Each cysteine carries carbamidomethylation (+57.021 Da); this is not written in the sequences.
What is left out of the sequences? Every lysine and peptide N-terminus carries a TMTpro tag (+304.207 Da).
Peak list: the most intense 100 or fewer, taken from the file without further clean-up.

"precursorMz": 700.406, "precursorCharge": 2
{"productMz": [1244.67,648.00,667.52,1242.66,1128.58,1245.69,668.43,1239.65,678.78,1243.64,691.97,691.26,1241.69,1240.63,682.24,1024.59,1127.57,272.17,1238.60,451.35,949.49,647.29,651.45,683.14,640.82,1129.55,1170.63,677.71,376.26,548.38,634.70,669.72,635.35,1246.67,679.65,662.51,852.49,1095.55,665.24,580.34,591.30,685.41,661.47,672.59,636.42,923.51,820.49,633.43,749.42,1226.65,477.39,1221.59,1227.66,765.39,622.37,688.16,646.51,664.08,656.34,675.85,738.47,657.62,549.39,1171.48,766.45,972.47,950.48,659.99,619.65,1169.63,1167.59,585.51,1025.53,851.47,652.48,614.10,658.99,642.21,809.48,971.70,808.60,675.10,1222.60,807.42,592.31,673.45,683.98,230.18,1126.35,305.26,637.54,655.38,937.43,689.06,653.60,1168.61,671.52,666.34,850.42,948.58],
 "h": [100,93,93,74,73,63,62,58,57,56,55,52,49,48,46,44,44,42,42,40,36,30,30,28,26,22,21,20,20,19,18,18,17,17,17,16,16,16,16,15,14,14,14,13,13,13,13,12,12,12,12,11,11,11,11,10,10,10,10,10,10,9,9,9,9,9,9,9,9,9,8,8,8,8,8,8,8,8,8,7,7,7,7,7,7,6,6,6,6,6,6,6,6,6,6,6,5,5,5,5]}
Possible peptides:
1. ATASNAEK (prob. 99%)
Bond coverage: 7 of 7 | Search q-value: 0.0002 | Protein match: Tuberin (TSC2, P49815) | Protein positions: 1484-1491 | Organism: Homo sapiens | Residues the ladder does not order: none
Assignments:
  376.26 b1
  451.35 y1
  477.39 b2
  548.38 b3
  549.39 b3 isotope
  580.34 y2
  633.43 y3-H2O
  635.35 b4
  651.45 y3
  652.48 y3 isotope
  691.26 parent-H2O++
  749.42 b5
  765.39 y4
  820.49 b6
  852.49 y5
  923.51 y6
  949.49 b7
  950.48 b7 isotope
  1024.59 y7
  1025.53 y7 isotope

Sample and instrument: Organism: Homo sapiens. Sample details: material: retina (macular punch inferior to fovea); mixed in multiplex: post-mortem interval 12 h and 18 h, 7 donors; fraction: high pH fraction 21% acetonitrile. The digestion used trypsin. MS/MS on Orbitrap Eclipse, fragmentation by CID. MS2 resolution: low (0.5 m/z tolerance).